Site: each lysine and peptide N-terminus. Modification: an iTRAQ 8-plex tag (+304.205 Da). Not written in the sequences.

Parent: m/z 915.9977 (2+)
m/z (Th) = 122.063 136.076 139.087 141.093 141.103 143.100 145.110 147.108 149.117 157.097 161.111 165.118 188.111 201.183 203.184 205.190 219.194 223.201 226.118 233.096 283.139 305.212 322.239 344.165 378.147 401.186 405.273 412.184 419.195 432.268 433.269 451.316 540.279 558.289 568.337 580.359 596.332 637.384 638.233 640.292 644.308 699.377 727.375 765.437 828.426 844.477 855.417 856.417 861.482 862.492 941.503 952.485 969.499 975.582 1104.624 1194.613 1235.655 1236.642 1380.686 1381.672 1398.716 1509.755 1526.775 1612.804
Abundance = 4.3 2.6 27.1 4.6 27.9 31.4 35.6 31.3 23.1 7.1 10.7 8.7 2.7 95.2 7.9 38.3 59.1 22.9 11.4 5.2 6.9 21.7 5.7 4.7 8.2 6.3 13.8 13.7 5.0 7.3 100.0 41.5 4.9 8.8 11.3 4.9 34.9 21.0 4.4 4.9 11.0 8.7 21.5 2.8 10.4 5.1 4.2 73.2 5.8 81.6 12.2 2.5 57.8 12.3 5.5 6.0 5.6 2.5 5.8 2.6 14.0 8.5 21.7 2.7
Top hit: QYMELPQGEK [99%]
Cleavages seen: 9 of 9 | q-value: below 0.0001 | Protein: Glutamine synthetase (A0A3Q1FN34) | Position in protein: 16-25
Annotation:
136.076  immonium Y
226.118  int PQ
283.139  int PQG
305.212  intact tag
405.273  a1
412.184  int PQGE
433.269  b1
451.316  y1
568.337  a2
580.359  y2
596.332  b2
637.384  y3
699.377  a3
727.375  b3
765.437  y4
828.426  a4
844.477  y5-H2O
856.417  b4
862.492  y5
941.503  a5
952.485  b5-NH3
969.499  b5
975.582  y6
1104.624  y7
1194.613  b7
1235.655  y8
1380.686  b9
1381.672  y9-NH3
1398.716  y9

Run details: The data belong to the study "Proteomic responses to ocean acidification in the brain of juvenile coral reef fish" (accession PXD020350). In terms of species, the sample is from Acanthochromis polyacanthus. Sample details: material: whole brain; time: juvenile, 5 weeks old; extract: protein, tryptic peptides, SCX fractionated; mixed channels: control and elevated CO2 (short-term, long-term, inter-generational) for sensitive and tolerant parental phenotypes. The protease used was trypsin. MS instrument: Q Exactive HF.